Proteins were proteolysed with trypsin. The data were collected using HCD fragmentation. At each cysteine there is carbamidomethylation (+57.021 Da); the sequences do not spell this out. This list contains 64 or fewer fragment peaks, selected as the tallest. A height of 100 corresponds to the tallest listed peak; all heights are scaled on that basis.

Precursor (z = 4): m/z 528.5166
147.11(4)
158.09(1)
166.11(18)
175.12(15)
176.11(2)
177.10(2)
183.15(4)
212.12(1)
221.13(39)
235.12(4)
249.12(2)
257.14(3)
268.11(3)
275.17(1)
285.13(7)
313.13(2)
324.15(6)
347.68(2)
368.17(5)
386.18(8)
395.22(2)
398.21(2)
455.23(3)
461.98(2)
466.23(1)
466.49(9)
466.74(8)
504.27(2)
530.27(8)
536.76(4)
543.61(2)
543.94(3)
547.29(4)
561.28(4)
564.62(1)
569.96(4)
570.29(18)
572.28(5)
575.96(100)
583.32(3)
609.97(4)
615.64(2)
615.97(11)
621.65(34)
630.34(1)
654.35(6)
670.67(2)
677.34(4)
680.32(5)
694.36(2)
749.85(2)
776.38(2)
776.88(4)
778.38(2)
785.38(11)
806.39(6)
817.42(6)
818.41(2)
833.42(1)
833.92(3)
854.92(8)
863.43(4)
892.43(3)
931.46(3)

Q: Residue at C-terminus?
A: R = arginine.

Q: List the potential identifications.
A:
1) TFHPLRSEAYNTFSERR | 99%

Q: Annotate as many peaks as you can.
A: y1 175.12, y2++ 166.11, y4 547.29, y5 694.36, y5++ 347.68, y6++ 398.21, y7++ 455.23, y8++ 536.76, y9++ 572.28, y11++ 680.32, y13+++ 543.61, y14++ 863.43, y14+++ 575.96, y15+++ 621.65, y15++++ 466.49, y16+++ 670.67, b2 249.12, b3 386.18, y1-NH3 158.09, y4-NH3 530.27, y5-NH3 677.34, y6-NH3 778.38, y7-NH3 892.43, y12-NH3++ 749.85, y13-NH3++ 806.39, y14-NH3++ 854.92, b3-H2O 368.17, a2 221.13, int. HP 235.12, int. FH-CO 257.14, int. FH 285.13, int. PLRSE 583.32, int. PLRSEA 654.35, y15++++ iso1 466.74, y13+++ iso1 543.94